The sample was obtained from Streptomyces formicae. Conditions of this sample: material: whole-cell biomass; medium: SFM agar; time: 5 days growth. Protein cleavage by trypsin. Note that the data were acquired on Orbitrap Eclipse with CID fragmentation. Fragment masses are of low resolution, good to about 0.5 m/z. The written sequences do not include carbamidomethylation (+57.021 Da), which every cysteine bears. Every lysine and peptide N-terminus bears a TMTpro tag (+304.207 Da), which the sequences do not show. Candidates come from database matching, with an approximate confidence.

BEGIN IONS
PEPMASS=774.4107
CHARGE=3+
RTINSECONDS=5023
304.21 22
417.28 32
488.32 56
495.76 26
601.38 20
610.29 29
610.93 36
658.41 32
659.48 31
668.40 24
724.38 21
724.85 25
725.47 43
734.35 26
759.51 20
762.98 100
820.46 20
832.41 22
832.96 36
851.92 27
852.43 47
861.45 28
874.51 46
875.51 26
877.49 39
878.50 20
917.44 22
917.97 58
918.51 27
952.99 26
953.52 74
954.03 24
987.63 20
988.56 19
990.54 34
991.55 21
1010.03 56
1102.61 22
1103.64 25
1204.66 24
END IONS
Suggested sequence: ESIDAGLQTDIDTGLAIER - 99%
Mods: only the fixed ones
Molecular formula: C92[13C]7H166N24[15N]2O37
Mass error: +0.9 ppm
Explained intensity: 54%
Bonds covered: 12 of 18
Protein: enoyl-CoA hydratase (KY5_5599, A0A291QGH4)
Location: 207-225
Organism: Streptomyces formicae
Order not shown by the fragments: E1-A5, Q8-T9, E18-R19
Identified fragments: 917.97 (b15²⁺); 488.32 (y4); 1010.03 (b17²⁺); 874.51 (y8); 877.49 (b6); 990.54 (b7); 417.28 (y3); 658.41 (y6); 610.29 (b9²⁺); 851.92 (b14-H2O²⁺); 875.51 (y8+i); 495.76 (b7²⁺); 952.99 (b16²⁺); 724.85 (b11²⁺); 304.21 (y2); 832.41 (b13²⁺); 1102.61 (y10); 991.55 (b7+i); 878.50 (b6+i); 601.38 (y5); 820.46 (b5); 759.51 (y7); 987.63 (y9)